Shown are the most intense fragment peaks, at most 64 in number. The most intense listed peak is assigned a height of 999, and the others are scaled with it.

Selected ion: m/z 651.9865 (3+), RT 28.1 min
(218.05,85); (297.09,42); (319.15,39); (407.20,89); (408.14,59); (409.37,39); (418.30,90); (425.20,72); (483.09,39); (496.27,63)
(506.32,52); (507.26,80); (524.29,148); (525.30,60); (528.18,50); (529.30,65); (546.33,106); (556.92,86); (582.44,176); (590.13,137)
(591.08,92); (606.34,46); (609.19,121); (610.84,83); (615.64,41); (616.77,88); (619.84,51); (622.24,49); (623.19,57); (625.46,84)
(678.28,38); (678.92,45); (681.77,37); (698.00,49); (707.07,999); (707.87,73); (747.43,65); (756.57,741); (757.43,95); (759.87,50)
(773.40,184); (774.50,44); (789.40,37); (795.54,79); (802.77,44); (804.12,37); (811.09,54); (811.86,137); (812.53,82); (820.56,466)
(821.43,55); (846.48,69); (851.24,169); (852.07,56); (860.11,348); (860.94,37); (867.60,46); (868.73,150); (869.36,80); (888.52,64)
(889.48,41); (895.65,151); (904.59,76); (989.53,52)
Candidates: no reliable match
Measured neutral mass: 1952.938 Da

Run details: Organism of origin: Homo sapiens. Experimental condition: material: serum; extract: affinity purification. Protein digestion was performed with trypsin. Acquisition details: instrument LTQ Orbitrap Velos, fragmentation CID. Fragments were measured at unit resolution, so match them within 0.5 m/z.